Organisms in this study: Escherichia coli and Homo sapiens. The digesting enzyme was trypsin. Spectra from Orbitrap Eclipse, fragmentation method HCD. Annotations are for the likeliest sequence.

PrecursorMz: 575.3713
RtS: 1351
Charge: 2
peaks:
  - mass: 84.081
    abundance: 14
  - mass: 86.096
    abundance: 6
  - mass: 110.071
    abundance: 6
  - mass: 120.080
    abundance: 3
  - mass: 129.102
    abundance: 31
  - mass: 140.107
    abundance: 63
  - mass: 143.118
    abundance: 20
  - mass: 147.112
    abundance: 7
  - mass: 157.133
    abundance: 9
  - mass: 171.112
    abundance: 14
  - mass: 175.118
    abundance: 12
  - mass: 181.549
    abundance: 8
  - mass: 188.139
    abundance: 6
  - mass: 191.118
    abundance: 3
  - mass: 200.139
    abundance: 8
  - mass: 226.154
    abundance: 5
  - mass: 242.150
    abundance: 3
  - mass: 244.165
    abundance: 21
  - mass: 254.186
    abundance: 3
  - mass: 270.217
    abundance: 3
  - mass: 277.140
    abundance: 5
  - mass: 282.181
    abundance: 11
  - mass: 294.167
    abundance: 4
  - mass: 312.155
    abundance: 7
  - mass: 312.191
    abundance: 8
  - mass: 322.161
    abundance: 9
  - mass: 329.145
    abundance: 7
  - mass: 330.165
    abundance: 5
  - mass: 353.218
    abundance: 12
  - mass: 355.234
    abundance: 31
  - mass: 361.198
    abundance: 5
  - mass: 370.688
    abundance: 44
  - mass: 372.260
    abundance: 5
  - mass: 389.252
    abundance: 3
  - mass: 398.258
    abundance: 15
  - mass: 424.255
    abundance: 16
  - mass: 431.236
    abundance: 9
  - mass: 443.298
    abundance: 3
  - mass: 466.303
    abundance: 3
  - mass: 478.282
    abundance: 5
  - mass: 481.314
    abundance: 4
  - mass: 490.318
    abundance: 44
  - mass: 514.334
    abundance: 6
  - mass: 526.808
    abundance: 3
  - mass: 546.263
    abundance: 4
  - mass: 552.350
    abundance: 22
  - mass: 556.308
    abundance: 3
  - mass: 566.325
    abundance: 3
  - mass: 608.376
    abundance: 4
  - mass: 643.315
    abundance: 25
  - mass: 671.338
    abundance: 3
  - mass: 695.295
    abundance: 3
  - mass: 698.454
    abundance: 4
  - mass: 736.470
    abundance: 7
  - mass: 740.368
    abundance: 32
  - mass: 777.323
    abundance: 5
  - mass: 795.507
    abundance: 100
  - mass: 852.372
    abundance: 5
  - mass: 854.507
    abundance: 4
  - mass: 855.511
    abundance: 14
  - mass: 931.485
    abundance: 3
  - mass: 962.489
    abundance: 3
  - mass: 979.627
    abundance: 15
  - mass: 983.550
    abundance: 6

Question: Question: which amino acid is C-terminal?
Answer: The residue is lysine (K).

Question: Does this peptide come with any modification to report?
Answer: Yes, propionylation on K3 and propionylation on K5.

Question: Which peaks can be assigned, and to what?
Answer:
* 147.112 = y1
* 244.165 = y2
* 372.260 = y3
* 443.298 = y4
* 514.334 = y5
* 698.454 = y6
* 795.507 = y7
* 398.258 = y7^2
* 979.627 = y8
* 490.318 = y8^2
* 171.112 = b2
* 355.234 = b3
* 129.102 = y1-18
* 226.154 = y2-18
* 143.118 = a2
* 353.218 = PK[+56.0262]A internal
* 424.255 = PK[+56.0262]AA internal
* 466.303 = K[+56.0262]PK[+56.0262] internal
* 552.350 = PK[+56.0262]AAK internal
* 84.081 = imm(K-17)

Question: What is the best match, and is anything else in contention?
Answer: AVK[+56.0262]PK[+56.0262]AAKPK [90%]

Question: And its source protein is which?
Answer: Histone H1.4 (H1-4, P10412, Homo sapiens), residues 193 to 202 (other genes whose proteins hold it: 2).